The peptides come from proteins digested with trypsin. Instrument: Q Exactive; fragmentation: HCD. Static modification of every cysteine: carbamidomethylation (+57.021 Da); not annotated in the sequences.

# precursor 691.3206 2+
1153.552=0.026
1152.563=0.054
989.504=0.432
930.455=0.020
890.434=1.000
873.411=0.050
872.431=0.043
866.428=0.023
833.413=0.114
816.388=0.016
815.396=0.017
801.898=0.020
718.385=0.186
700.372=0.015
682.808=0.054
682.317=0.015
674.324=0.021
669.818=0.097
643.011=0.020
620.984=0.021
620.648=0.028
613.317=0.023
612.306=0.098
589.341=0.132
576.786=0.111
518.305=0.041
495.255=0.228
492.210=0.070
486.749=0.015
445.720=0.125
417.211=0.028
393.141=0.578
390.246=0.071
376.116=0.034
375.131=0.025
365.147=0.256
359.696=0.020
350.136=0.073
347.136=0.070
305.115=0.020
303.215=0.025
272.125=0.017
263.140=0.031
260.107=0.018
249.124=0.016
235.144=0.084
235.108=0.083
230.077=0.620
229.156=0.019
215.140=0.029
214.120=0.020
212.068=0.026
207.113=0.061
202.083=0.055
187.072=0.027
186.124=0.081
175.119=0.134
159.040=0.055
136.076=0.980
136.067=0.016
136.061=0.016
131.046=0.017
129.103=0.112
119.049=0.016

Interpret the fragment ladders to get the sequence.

Precursor: m/z 691.3206; charge: 2+; neutral mass: 1380.627 Da.

y ions, from the C-terminus, starting at water plus a proton (19.018):
y1 175.119: +156.101 = R
y2 303.215: +128.096 = K
y3 390.246: +87.031 = S
y4 518.305: +128.059 = Q
y5 589.341: +71.036 = A
y6 718.385: +129.044 = E
y7 833.413: +115.028 = D
y8 890.434: +57.021 = G
y9 989.504: +99.070 = V
y10 1152.563: +163.059 = Y
MH+ exceeds the last y ion by 229.07, corresponding to a gap that may be D + N (this step gives no order)

Reading the b ions from the N-terminus, with a proton (1.007) as the start:
b1 159.040: +158.033 = D with the terminal +43.01
b2 230.077: +71.037 = A
b3 393.141: +163.064 = Y
b4 492.210: +99.069 = V

Record: peptide (+43.01)-DAYVGDEAQSKR, matched; mass 1380.627 Da, calculated.

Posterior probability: 85%
Marked peaks: [(890.434, "y8"), (136.076, "imm. Y"), (230.077, "b2"), (393.141, "b3"), (989.504, "y9"), (365.147, "a3"), (495.255, "y9++"), (718.385, "y6"), (175.119, "y1"), (589.341, "y5"), (445.720, "y8++"), (833.413, "y7"), (576.786, "y10++"), (612.306, "y11++"), (235.144, "internal YV-CO"), (235.108, "internal AY"), (390.246, "y3"), (492.210, "b4"), (207.113, "internal AY-CO"), (202.083, "a2"), (159.040, "b1"), (682.808, "precursor-NH3++"), (1152.563, "y10"), (873.411, "y8-NH3"), (872.431, "y8-H2O"), (518.305, "y4"), (263.140, "internal YV"), (417.211, "y7++"), (212.068, "b2-H2O"), (375.131, "b3-H2O"), (303.215, "y2"), (359.696, "y6++"), (131.046, "a1"), (272.125, "internal VGD"), (815.396, "y7-H2O"), (816.388, "y7-NH3"), (682.317, "precursor-H2O++"), (700.372, "y6-H2O")]